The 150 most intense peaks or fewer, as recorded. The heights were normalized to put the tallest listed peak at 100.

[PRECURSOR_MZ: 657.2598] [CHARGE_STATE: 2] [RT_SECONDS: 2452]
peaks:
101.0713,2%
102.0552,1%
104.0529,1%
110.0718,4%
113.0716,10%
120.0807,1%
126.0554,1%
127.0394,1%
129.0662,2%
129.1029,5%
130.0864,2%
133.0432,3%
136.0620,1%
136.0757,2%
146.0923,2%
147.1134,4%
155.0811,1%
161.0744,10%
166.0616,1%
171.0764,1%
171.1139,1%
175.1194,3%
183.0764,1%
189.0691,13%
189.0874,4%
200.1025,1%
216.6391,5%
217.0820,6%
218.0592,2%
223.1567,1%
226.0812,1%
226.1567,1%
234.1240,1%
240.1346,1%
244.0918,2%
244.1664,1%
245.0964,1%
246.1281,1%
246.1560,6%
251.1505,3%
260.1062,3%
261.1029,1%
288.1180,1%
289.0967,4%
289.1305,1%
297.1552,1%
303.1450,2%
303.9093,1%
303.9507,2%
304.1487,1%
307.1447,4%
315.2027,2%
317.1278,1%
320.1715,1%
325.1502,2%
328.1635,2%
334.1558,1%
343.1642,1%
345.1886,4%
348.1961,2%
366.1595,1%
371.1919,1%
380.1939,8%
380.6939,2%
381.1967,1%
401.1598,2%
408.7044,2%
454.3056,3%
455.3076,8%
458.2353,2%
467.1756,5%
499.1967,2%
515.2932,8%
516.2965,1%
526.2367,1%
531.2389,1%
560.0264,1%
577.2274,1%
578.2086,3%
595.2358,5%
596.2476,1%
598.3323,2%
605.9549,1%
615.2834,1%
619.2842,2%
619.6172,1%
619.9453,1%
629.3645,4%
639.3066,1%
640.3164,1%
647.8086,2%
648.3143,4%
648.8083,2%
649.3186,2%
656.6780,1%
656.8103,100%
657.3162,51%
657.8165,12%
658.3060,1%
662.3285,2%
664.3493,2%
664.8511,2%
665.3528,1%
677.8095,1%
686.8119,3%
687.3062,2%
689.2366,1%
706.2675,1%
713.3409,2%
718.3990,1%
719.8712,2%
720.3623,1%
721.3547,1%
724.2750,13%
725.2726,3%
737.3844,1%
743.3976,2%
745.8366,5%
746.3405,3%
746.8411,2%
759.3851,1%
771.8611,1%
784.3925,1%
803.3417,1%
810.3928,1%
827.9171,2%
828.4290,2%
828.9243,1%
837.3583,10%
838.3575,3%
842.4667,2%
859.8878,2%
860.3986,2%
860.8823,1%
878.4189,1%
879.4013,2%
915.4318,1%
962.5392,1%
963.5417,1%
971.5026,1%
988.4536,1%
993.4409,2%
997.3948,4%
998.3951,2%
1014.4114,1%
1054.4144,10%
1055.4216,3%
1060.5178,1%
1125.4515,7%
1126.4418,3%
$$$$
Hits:
1. GMAGC(cam)IEQC(cam)C(cam)K 0.99
PTMs: carbamidomethylation on C5, carbamidomethylation on C9 and carbamidomethylation on C10; Formula: C49H84N16O18S4; Calculated monoisotopic mass: 1312.5032 Da; Mass error: +1.4 ppm; Bonds covered: 9 of 10; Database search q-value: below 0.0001; From protein: Sorting nexin-7 (Snx7, Q9CY18); Residues: 244-254; Taxon: Mus musculus
Labelled peaks: 101.0713 immonium Q, 102.0552 immonium E, 104.0529 immonium M, 129.1029 y1-18, 130.0864 y1-17, 133.0432 immonium C(cam), 147.1134 y1, 161.0744 a2, 189.0691 b2, 260.1062 b3, 289.0967 int(AGC(cam)), 307.1447 y2, 317.1278 b4, 371.1919 int(IEQ), 467.1756 y3, 499.1967 y7^2, 577.2274 y4-18, 578.2086 y4-17, 595.2358 y4, 706.2675 y5-18, 724.2750 y5, 725.2726 y5 13C, 837.3583 y6, 838.3575 y6 13C, 997.3948 y7, 998.3951 y7 13C, 1054.4144 y8, 1055.4216 y8 13C, 1125.4515 y9

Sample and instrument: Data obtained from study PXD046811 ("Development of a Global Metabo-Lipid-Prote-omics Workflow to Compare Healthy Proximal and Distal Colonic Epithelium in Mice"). The sample was prepared from Mus musculus. Conditions of this sample: genotype: wild type; health: healthy. Cleaved with trypsin. The instrument was Q Exactive HF-X, and the fragmentation method was HCD.